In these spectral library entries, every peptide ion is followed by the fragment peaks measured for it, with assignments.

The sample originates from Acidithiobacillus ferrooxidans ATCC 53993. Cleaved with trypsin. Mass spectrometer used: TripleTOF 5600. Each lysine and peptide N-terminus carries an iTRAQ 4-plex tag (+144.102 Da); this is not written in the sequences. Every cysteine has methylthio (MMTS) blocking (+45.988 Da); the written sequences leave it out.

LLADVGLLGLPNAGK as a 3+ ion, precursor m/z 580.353
    [713.426]=100 <b6>
    [557.338]=86 <b4>
    [630.366]=57 <y5>
    [419.274]=33 <y3>
    [348.237]=32 <y2>
    [826.509]=24 <b7>
    [533.318]=23 <y4>
    [656.402]=20 <b5>
    [291.216]=19 <y1>
    [442.314]=16 <b3>
    [258.197]=15 <b1>
    [145.111]=15
    [750.368]=13
    [516.295]=12 <y4-NH3>
    [371.276]=11 <b2>
    [798.514]=11 <a7>
    [230.197]=11 <a1>
    [414.266]=9
    [996.612]=9 <b9>
    [544.291]=8
    [555.325]=8
    [821.398]=8
    [613.348]=8 <y5-NH3>
    [800.466]=8 <y7>
    [445.268]=7
    [628.412]=7 <a5>
    [621.324]=7
    [136.074]=7
    [499.277]=7
    [120.082]=6
    [630.375]=6
    [429.273]=6
    [212.101]=5 <int(PN)>
    [490.314]=5
    [228.172]=5
    [301.195]=5
    [492.303]=5
    [781.420]=5
    [175.119]=4
    [307.178]=4 <y5-NH3(2+)>
Reliability: near certain